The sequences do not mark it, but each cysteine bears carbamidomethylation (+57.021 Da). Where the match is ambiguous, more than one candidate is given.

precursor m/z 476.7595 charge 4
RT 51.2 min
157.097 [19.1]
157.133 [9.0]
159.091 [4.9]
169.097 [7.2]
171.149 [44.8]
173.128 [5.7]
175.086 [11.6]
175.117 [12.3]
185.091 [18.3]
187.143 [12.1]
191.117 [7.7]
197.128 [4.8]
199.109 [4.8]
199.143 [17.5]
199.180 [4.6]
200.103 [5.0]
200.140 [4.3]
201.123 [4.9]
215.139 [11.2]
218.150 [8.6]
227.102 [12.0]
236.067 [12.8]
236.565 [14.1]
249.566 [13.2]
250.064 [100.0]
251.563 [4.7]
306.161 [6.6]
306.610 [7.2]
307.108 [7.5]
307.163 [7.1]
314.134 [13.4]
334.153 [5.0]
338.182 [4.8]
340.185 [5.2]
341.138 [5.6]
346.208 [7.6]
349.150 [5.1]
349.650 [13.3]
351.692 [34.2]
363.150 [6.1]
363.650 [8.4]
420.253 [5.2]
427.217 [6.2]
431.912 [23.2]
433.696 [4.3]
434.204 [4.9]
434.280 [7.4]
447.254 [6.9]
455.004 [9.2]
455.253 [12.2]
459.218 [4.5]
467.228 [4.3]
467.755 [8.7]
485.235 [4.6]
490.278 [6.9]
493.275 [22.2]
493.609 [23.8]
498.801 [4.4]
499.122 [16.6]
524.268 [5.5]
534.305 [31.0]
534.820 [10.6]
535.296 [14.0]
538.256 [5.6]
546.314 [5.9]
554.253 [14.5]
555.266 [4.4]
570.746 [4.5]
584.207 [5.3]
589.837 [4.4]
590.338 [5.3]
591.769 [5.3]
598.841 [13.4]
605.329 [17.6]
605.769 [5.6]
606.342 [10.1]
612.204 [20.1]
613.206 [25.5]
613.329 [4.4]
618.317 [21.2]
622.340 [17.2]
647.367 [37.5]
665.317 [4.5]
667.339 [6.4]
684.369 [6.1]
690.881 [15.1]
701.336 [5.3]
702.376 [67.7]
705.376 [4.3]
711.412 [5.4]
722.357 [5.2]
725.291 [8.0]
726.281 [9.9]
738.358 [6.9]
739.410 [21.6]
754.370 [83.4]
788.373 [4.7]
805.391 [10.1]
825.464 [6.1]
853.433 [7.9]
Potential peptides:
  SPELPSPEAEKRPPTLR: 0.99
Modifications: none | Calculated mass: 1903.0163 Da | Precursor mass error: -3.9 ppm | Explained intensity: 23%
Ions assigned:
157.10  a(2)
175.12  y(1)
185.09  b(2)
314.13  b(3)
427.22  b(4)
431.91  y(11)+++
434.28  y(7)++
455.00  y(16)++++
455.25  y(16)++++ iso1
493.28  y(13)+++
493.61  y(13)+++ iso1
498.80  y(8)++
524.27  b(5)
589.84  y(10)-H2O++
590.34  y(10)-H2O++ iso1
598.84  y(10)++
606.34  y(16)+++
647.37  y(11)++
690.88  y(12)++
739.41  y(13)++
Likely also present: VVSLSEYR, charge 2, m/z 476.76; its peaks: b(2) 199.14, y(2) 338.18, y(3) 467.23, y(4) 554.25, y(5) 667.34, y(6) 754.37

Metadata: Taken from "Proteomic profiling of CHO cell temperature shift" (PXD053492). The sample material stems from Cricetulus griseus. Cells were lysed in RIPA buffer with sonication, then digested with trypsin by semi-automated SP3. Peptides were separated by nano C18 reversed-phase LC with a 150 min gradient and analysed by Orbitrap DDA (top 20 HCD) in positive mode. Experimental condition: strain: CHO-K1 (monoclonal antibody producing); material: cells; medium: SFM-II; treatment: temperature shift to 31 °C. Proteolysis: trypsin. Instrument: Orbitrap Eclipse, HCD.